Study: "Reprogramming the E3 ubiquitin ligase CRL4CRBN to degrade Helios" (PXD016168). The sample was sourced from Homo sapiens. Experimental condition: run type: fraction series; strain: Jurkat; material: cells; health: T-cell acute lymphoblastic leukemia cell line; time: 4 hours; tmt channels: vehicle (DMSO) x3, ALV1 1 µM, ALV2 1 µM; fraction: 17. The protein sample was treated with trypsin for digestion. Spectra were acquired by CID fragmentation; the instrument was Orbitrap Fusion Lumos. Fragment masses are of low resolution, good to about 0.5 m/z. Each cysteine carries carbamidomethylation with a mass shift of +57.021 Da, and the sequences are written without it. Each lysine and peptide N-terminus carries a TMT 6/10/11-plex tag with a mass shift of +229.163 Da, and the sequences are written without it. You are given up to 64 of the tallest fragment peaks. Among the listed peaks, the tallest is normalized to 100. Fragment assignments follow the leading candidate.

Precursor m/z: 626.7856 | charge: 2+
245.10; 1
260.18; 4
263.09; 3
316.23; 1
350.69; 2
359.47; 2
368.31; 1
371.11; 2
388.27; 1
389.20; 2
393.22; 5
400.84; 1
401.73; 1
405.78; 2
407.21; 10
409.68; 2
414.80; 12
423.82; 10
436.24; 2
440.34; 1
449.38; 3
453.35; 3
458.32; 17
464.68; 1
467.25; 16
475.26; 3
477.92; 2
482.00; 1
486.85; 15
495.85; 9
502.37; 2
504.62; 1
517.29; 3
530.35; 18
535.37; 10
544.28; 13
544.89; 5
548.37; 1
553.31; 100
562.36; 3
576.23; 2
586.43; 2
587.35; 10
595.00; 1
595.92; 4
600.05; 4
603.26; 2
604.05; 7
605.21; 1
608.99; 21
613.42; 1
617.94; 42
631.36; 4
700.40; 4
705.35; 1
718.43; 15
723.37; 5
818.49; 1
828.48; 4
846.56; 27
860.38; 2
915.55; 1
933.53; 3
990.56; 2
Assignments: 263.09: y2, 407.21: y4, 535.37: y5, 723.37: y7, 393.22: b1, 530.35: b2, 631.36: b3, 718.43: b4, 846.56: b5, 423.82: b5 2+, 933.53: b6, 467.25: b6 2+, 990.56: b7, 495.85: b7 2+, 553.31: b8 2+, 389.20: y4-H2O, 517.29: y5-H2O, 700.40: b4-H2O, 828.48: b5-H2O, 617.94: parent-H2O 2+
Assignment: YHTSQSGDE
Conf.: 99%
Mods: only the fixed ones
Theoretical neutral mass: 1251.5570 Da
Precursor mass error: -0.3 ppm
Matched intensity: 63%
Bonds covered: 8 of 8
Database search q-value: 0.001
Protein match: Heat shock protein HSP 90-beta (HSP90AB1, P08238)
Position in protein: 457-465
Specificity: one end was not made by the enzyme
Residues whose order the peaks leave open: none